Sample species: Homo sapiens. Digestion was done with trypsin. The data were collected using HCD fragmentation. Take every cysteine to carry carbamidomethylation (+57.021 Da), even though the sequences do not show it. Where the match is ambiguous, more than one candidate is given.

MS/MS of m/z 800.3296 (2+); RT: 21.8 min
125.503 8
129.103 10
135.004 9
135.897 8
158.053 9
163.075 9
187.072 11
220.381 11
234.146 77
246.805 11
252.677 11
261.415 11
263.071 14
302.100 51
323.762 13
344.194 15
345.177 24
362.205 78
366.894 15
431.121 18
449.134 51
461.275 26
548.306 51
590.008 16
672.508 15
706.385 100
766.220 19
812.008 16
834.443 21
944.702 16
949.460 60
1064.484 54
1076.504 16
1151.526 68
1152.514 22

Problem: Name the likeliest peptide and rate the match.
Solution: {"ADDM(+15.99)SDDQGTSVQSK": 0.99}

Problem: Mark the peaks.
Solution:
ion	m/z
y1-H2O	129.103
b2	187.072
y2	234.146
int. DM(+15.99)	263.071
b3	302.100
y3-H2O	344.194
y3-NH3	345.177
y3	362.205
b4-H2O	431.121
b4	449.134
y4	461.275
y5	548.306
y7	706.385
b7	766.220
y8	834.443
y9	949.460
y10	1064.484
y11	1151.526

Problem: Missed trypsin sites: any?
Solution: Missed cleavages: none.

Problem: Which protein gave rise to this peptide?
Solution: Chromatin assembly factor 1 subunit A (CHAF1A, Q13111), residues 50 to 64.

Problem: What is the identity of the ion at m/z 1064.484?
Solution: The peak at m/z 1064.484 is y10: the last 10 residues (DDQGTSVQSK), charge 1+.

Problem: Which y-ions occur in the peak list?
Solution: y2, y3, y4, y5, y7, y8, y9, y10 and y11.